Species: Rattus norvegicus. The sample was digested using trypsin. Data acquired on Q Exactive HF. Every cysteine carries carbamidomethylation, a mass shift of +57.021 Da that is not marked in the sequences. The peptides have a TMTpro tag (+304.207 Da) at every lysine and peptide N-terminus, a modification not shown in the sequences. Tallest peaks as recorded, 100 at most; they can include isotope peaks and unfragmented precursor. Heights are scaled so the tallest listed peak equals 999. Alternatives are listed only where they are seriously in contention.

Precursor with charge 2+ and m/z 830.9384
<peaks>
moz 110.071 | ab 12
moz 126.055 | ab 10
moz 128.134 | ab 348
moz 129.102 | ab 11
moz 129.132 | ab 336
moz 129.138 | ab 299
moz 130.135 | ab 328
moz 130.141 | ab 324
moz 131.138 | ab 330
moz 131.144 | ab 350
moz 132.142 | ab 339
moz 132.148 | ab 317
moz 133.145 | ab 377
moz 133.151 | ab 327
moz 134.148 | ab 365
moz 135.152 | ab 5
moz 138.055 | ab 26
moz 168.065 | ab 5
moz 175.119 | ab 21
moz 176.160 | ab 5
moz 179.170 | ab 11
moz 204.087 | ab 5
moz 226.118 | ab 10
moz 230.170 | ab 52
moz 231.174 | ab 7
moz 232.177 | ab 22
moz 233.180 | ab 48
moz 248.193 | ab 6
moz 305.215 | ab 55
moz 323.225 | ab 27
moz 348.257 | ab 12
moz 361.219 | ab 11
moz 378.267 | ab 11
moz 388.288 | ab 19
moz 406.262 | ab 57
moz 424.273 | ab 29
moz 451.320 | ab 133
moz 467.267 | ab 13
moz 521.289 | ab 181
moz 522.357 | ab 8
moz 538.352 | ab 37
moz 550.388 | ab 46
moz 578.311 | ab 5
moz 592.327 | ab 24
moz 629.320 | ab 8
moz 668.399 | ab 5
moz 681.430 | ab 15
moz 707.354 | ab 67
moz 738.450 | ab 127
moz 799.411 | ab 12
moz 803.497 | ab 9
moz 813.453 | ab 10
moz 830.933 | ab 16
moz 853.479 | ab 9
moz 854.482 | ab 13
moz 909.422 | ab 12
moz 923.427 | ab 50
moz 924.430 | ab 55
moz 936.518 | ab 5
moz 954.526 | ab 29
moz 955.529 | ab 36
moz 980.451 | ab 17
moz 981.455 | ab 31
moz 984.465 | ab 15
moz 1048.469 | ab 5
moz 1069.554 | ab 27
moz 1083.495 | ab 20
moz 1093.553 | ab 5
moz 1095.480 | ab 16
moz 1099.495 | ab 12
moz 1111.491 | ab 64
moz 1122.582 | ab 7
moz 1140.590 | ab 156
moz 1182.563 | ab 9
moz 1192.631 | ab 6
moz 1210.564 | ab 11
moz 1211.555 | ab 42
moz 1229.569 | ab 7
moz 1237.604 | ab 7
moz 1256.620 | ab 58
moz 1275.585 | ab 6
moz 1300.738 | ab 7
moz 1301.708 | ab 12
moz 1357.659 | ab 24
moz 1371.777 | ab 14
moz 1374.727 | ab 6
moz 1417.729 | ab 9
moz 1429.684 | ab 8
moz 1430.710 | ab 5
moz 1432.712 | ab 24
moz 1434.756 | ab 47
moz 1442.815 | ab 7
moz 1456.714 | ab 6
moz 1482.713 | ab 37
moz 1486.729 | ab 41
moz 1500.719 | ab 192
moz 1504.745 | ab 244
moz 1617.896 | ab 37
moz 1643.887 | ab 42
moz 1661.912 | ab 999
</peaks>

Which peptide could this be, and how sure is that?
TN(deam)ADTDGMVK (confident)

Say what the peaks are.
tag reporter at 128.134; tag reporter at 129.132; tag reporter at 129.138; tag reporter at 130.135; tag reporter at 130.141; tag reporter at 131.138; tag reporter at 131.144; tag reporter at 132.142; tag reporter at 132.148; tag reporter at 133.145; tag reporter at 133.151; tag reporter at 134.148; tag reporter at 135.152; cleaved tag at 305.215; a1 at 378.267; b1 at 406.262; y1 at 451.320; b2 at 521.289; y2 at 550.388; b3 at 592.327; y3 at 681.430; b4 at 707.354; y4 at 738.450; y5 at 853.479; b6 at 923.427; b6 iso1 at 924.430; y6-18 at 936.518; y6 at 954.526; b7 at 980.451; y7 at 1069.554; a8 at 1083.495; b8 at 1111.491; y8-18 at 1122.582; y8 at 1140.590; a9 at 1182.563; b9 at 1210.564; y9-18 at 1237.604

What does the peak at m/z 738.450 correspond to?
It is y4 at m/z 738.450: the last 4 residues (GMVK), charge 1+.

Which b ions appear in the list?
b1, b2, b3, b4, b6, b7, b8 and b9.

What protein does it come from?
Dihydrolipoyl dehydrogenase, mitochondrial (Dld, Q6P6R2), residues 431 to 440.

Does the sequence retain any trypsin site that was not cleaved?
No site was missed.